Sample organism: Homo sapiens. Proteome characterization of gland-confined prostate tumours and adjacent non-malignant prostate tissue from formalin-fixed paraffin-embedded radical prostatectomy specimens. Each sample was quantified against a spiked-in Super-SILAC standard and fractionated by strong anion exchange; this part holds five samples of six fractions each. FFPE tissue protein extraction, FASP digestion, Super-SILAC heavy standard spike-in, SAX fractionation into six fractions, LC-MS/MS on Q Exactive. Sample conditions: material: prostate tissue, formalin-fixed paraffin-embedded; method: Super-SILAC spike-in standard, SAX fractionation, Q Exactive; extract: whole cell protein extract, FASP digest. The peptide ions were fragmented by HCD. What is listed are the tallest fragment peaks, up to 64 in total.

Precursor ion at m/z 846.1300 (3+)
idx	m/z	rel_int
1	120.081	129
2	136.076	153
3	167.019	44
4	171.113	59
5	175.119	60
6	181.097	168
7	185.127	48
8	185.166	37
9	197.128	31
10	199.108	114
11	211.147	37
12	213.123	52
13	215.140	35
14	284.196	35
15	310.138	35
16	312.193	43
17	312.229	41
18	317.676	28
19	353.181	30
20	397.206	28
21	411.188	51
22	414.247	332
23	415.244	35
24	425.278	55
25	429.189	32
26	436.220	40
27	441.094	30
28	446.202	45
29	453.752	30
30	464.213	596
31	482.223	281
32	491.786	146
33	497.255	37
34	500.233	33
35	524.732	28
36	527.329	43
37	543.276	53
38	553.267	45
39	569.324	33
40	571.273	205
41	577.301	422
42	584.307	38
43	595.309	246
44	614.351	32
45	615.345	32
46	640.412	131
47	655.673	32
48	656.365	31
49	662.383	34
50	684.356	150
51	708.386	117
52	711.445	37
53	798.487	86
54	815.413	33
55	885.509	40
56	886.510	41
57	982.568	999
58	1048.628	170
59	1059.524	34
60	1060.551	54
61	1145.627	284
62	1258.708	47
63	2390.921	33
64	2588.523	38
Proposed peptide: [Gln->pyro-Glu]-QATPTLIPTETAALYPSSALLPAAR, firm, 99%
Modifications: cyclisation to pyroglutamate on the N-terminus | Elemental formula: C115H186N28O36 | Theoretical neutral mass: 2535.3585 Da | Precursor mass error: +3.8 ppm | Intensity explained: 75% | Protein match: Epithelial splicing regulatory protein 2 (ESRP2, Q9H6T0) | Position in protein: 591-615 | Precursor neutral mass: 2535.368 Da | Residues the ladder does not order: Q1-T5, P8-A13, P22-A24
Assignments:
mz,ion
136.076,imm Y
171.113,internal-TP-CO
175.119,y1
181.097,internal-TP-H2O
185.127,internal-AL
197.128,internal-TL-H2O
199.108,internal-TP
215.140,internal-TL
312.193,y6-NH3²⁺
414.247,y4
425.278,internal-PTLI
464.213,b5-H2O
482.223,b5
491.786,y10²⁺
500.233,internal-PTETA
527.329,y5
569.324,internal-PSSALL
571.273,internal-PTETAA
577.301,b6-H2O
595.309,b6
640.412,y6
656.365,y13-H2O²⁺
708.386,b7
711.445,y7
798.487,y8
885.509,y9
886.510,y9 M+1
982.568,y10
1145.627,y11
1258.708,y12